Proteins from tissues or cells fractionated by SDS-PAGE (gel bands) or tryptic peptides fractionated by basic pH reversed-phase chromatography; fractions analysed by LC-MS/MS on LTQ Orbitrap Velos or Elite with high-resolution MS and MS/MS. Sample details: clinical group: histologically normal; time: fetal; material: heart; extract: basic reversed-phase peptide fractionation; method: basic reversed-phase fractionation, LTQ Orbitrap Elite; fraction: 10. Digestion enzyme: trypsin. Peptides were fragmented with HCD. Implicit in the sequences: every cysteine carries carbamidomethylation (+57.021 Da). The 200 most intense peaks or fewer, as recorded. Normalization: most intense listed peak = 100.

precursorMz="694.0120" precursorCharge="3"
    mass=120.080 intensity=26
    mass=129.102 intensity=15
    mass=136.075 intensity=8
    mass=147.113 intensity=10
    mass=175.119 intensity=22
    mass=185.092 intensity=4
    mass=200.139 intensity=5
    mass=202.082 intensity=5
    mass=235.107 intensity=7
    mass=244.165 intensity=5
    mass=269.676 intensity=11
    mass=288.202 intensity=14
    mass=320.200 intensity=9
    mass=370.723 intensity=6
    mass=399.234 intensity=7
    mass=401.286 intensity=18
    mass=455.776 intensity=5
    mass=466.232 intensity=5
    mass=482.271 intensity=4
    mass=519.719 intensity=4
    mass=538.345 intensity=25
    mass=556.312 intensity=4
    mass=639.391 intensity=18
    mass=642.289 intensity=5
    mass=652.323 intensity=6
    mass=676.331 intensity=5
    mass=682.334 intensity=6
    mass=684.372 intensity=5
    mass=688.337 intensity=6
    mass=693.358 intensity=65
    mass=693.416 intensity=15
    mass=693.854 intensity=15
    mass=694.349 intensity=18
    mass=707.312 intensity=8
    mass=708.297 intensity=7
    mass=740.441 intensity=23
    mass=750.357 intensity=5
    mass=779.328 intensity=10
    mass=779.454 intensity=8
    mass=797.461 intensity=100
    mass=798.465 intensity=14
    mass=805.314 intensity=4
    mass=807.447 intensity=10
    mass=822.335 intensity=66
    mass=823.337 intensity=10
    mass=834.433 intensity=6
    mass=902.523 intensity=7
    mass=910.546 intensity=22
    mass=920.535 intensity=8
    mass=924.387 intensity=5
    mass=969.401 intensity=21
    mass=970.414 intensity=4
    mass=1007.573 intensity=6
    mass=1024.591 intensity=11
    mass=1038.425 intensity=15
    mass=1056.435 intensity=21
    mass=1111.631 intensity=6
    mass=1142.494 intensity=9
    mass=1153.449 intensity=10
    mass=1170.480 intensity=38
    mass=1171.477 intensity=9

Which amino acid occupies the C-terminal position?
Residue: arginine (R).

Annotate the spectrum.
imm(F) (120.080), imm(Y) (136.075), y1 (175.119), internal SN (202.082), internal FS (235.107), y4^2 (269.676), y2 (288.202), y5^2 (320.200), y6^2 (370.723), y7^2 (399.234), y3 (401.286), y8^2 (455.776), b9-18^2 (519.719), y4 (538.345), y10^2 (556.312), y5 (639.391), b11^2 (642.289), p-17^3 (688.337), b6 (707.312), y6 (740.441), y7-18 (779.454), y7 (797.461), y7 M+1 (798.465), b7-17 (805.314), b7 (822.335), b7 M+1 (823.337), y8 (910.546), b8 (969.401), y9 (1024.591), b9-18 (1038.425), b9 (1056.435), b10-17 (1153.449), b10 (1170.480), b10 M+1 (1171.477)

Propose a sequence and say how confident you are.
(carb)-AGSRYEDFSNLGTTHLLR 0.99

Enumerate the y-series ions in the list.
y1, y2, y3, y4, y5, y6, y7, y8, y9 and y10.

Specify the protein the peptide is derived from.
Cytochrome b-c1 complex subunit 2, mitochondrial (UQCRC2, P22695), residues 67 to 84.